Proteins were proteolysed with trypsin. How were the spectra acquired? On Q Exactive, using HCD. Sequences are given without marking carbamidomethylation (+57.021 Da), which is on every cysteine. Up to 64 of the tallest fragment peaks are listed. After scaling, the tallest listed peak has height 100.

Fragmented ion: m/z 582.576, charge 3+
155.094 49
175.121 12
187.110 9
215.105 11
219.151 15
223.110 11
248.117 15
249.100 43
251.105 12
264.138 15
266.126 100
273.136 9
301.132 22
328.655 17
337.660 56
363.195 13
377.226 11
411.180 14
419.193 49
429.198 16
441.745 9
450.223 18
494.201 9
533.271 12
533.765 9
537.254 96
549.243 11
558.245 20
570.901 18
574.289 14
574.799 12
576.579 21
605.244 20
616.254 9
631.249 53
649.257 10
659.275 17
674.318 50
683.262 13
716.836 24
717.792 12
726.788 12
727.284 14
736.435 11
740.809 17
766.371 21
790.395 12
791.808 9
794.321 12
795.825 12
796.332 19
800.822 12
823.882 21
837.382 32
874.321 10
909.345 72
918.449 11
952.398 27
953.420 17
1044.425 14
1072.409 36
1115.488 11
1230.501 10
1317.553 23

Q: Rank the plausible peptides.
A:
#1 HQYSDYDYHSSSEK (prob. 99%)

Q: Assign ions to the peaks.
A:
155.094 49 unknown
175.121 12 unknown
187.110 9 unknown
215.105 11 unknown
219.151 15 unknown
223.110 11 YS-CO internal
248.117 15 b2-H2O
249.100 43 b2-NH3
251.105 12 YS internal
264.138 15 unknown
266.126 100 b2
273.136 9 YH-CO internal
301.132 22 YH internal
328.655 17 y6-H2O^2
337.660 56 y6^2
363.195 13 y3
377.226 11 unknown
411.180 14 b3-H2O
419.193 49 y7^2
429.198 16 b3
441.745 9 unknown
450.223 18 y4
494.201 9 y12^3
533.271 12 unknown
533.765 9 unknown
537.254 96 y5
549.243 11 y9-H2O^2
558.245 20 y9^2
570.901 18 unknown
574.289 14 unknown
574.799 12 unknown
576.579 21 p-H2O^3
605.244 20 b9^2
616.254 9 unknown
631.249 53 b5
649.257 10 unknown
659.275 17 y11^2
674.318 50 y6
683.262 13 b11-H2O^2
716.836 24 unknown
717.792 12 unknown
726.788 12 b12-H2O^2
727.284 14 b12-NH3^2
736.435 11 unknown
740.809 17 y12^2
766.371 21 unknown
790.395 12 unknown
791.808 9 b13-NH3^2
794.321 12 b6
795.825 12 y13-H2O^2
796.332 19 y13-NH3^2
800.822 12 unknown
823.882 21 unknown
837.382 32 y7
874.321 10 unknown
909.345 72 b7
918.449 11 unknown
952.398 27 y8
953.420 17 unknown
1044.425 14 unknown
1072.409 36 b8
1115.488 11 y9
1230.501 10 y10
1317.553 23 y11